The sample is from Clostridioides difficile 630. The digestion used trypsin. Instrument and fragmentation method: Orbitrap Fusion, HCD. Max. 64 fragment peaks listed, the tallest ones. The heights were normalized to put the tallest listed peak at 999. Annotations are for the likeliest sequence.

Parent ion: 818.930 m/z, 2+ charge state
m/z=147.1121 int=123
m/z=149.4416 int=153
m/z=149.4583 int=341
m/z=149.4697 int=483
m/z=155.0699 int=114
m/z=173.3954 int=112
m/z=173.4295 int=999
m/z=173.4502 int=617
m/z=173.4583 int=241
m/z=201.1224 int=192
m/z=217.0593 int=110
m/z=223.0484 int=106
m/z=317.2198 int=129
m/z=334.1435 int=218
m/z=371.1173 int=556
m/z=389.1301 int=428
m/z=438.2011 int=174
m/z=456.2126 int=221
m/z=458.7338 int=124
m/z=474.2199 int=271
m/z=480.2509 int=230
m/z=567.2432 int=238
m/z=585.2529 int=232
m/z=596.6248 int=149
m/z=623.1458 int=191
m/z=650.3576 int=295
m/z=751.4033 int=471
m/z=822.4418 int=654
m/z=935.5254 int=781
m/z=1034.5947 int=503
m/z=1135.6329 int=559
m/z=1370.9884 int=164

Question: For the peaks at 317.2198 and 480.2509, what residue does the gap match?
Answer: The spacing of 163.0311 matches methionine (M) with dioxidation, whose residue mass is 163.0303.

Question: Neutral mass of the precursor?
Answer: 1635.845 Da, calculated as (m/z − 1.00728) × 2.

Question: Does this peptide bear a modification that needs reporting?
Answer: Yes; dioxidation on M13.

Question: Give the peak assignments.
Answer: 147.11 [y1 +K]; 317.22 [y3 +VA]; 480.25 [y4 +M(+31.99)]; 650.36 [y6 +GI]; 751.40 [y7 +T]; 822.44 [y8 +A]; 935.53 [y9 +I]; 1034.59 [y10 +V]; 1135.63 [y11 +T]; 389.13 [b4]; 201.12 [y2-NH3]; 371.12 [b4-H2O]; 585.25 [b6-H2O]; 334.14 [int GIM(+31.99)]

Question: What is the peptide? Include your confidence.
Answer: EGSDITVIATGIM(+31.99)VAK, 90%

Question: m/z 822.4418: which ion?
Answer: The ion at m/z 822.4418 is y8, corresponding to the last 8 residues (ATGIMVAK), charge 1+.

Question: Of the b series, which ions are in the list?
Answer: b4.

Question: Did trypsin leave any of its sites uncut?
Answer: No missed cleavages.